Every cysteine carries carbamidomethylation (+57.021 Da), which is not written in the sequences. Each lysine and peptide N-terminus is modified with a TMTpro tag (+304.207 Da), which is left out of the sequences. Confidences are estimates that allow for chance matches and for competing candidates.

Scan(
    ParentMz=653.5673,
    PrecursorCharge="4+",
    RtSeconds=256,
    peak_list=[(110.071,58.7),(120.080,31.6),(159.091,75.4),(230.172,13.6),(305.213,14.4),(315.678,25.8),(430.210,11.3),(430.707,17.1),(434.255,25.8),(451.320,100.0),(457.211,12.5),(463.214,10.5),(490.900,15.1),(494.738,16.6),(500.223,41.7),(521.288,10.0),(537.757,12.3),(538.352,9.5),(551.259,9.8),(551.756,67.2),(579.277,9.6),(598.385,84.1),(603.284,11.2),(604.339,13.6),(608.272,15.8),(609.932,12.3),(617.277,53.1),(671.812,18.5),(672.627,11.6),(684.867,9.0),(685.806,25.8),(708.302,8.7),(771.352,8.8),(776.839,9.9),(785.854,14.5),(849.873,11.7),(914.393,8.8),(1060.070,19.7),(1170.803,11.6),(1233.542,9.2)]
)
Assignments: 451.32 = y1 +K; 598.39 = y2 +F; 434.26 = b1 +E; 521.29 = b2 +S; 430.71 = b5 2+ +HSD; 494.74 = b6 2+ +Q; 551.76 = b7 2+ +N; 1233.54 = b8 +M; 617.28 = b8 2+; 685.81 = b9 2+ +H; 500.22 = b10 3+ +Q; 849.87 = b12 2+ +AE; 914.39 = b13 2+ +E; 609.93 = b13 3+; 608.27 = b8-H2O 2+; 776.84 = b11-NH3 2+; 110.07 = immonium H; 120.08 = immonium F; 159.09 = immonium W; 305.21 = whole tag
Matches:
1. ESHSDQNMHQAEEWFK | 99%
Formula: C101[13C]14H169N27[15N]4O36S
Precursor mass error: -0.7 ppm
Share of listed intensity explained: 73%
Backbone bonds with an ion: 12 of 15
From protein: Neurofilament medium polypeptide (NEFM, P07197)
Protein positions: 278-293
Taxon: Homo sapiens
Observed mass: 2610.240 Da
Cleavage: one end was not made by the enzyme
Order taken from the database: H3-D5, A11-E12

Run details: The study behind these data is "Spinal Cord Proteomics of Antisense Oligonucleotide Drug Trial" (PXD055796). The analysed material came from Homo sapiens. Experimental condition: run type: fraction series; material: spinal cord tissue; extract: high-pH reversed-phase peptide fraction; fraction: 54. Proteolysis: trypsin. Setup: Orbitrap Astral, HCD.